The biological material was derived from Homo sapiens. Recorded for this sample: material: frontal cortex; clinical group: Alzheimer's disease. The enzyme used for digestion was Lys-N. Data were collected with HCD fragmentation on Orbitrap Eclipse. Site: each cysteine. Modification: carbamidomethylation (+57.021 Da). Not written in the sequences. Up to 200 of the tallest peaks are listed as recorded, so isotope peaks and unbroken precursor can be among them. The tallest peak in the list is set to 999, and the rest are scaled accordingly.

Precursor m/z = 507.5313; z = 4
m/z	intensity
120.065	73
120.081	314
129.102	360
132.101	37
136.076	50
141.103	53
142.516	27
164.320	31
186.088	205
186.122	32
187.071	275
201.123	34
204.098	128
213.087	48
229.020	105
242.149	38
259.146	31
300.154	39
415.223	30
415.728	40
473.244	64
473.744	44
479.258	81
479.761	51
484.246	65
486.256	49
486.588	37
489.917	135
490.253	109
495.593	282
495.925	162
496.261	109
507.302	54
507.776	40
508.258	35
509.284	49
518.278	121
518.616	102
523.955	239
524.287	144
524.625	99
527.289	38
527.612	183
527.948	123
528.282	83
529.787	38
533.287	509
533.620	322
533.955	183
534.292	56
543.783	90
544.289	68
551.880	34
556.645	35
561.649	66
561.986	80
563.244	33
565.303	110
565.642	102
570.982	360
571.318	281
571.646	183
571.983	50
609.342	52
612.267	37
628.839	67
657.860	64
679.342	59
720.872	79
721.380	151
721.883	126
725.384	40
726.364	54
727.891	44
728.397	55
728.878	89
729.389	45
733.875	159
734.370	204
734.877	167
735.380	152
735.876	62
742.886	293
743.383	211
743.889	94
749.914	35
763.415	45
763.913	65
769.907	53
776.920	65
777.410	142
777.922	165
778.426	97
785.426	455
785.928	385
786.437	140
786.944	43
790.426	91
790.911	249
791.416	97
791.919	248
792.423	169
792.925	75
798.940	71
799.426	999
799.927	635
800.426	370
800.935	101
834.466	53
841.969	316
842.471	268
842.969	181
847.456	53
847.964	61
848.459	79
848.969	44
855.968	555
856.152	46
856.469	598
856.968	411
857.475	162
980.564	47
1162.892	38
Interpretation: KGAPERILDRCSTILLQG
ID confidence: 90%
Close rivals: none in contention
Calculated monoisotopic mass: 2026.0993 Da
Precursor error: -1.6 ppm
Organism: Homo sapiens
Order taken from the database: K1-G2, A3-T13, Q17-G18
Annotated peaks:
m/z 204.098: y2
m/z 186.122: b2
m/z 742.886: b13++
m/z 495.593: b13+++
m/z 799.426: b14++
m/z 533.287: b14+++
m/z 855.968: b15++
m/z 570.982: b15+++
m/z 186.088: y2-H2O
m/z 187.071: y2-NH3
m/z 300.154: y3-NH3
m/z 120.081: b3-H2O++
m/z 733.875: b13-H2O++
m/z 734.370: b13-NH3++
m/z 790.426: b14-H2O++
m/z 790.911: b14-NH3++
m/z 847.456: b15-NH3++
m/z 242.149: int LQ
m/z 495.925: b13+++ M+1
m/z 496.261: b13+++ M+2
m/z 533.620: b14+++ M+1
m/z 533.955: b14+++ M+2
m/z 534.292: b14+++ M+3
m/z 571.318: b15+++ M+1
m/z 734.877: b13-NH3++ M+1
m/z 735.380: b13-NH3++ M+2
m/z 735.876: b13-NH3++ M+3
m/z 743.383: b13++ M+1
m/z 743.889: b13++ M+2
m/z 791.416: b14-NH3++ M+1
m/z 799.927: b14++ M+1
m/z 800.426: b14++ M+2
m/z 800.935: b14++ M+3
m/z 847.964: b15-NH3++ M+1
m/z 848.459: b15-NH3++ M+2
m/z 856.469: b15++ M+1
m/z 856.968: b15++ M+2
m/z 857.475: b15++ M+3